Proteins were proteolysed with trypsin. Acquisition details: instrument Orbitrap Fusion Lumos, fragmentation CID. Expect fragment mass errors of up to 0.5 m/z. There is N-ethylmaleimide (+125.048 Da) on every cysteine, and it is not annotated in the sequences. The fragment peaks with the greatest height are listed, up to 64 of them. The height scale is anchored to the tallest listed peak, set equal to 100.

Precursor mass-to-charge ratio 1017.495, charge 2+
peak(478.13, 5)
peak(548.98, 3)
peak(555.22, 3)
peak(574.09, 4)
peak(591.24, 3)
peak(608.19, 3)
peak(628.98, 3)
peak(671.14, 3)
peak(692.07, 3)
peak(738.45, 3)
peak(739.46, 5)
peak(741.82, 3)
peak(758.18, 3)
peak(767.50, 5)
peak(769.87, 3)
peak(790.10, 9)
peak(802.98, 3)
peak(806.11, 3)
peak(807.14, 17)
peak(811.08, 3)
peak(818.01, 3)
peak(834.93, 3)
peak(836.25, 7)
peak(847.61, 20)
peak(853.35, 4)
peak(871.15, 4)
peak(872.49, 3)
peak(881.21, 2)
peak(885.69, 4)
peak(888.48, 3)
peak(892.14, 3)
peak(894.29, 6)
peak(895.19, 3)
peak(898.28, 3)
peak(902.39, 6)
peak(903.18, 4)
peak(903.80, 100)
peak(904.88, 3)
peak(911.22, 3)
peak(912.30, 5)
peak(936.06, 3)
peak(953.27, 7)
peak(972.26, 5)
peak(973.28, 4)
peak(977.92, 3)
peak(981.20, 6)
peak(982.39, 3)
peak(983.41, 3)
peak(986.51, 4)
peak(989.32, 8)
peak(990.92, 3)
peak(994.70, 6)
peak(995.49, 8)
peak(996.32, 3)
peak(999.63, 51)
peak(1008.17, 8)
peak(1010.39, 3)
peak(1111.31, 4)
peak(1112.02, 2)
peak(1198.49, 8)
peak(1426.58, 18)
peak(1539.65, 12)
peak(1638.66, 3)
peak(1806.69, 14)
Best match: QVPAVLCSTGYSEEQLGK [very high, 99%]
Mods: only the fixed ones | Elemental formula: C88H140N22O31S | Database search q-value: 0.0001 | Measured neutral mass: 2032.975 Da
Peak labels:
* 478.13 = b5-NH3
* 574.09 = y5
* 591.24 = b6-NH3
* 608.19 = b6
* 790.10 = y7
* 836.25 = b7
* 903.80 = y16^2
* 953.27 = y8
* 1008.17 = parent-H2O^2
* 1010.39 = y9
* 1111.31 = y10
* 1198.49 = y11
* 1426.58 = y12
* 1539.65 = y13
* 1638.66 = y14
* 1806.69 = y16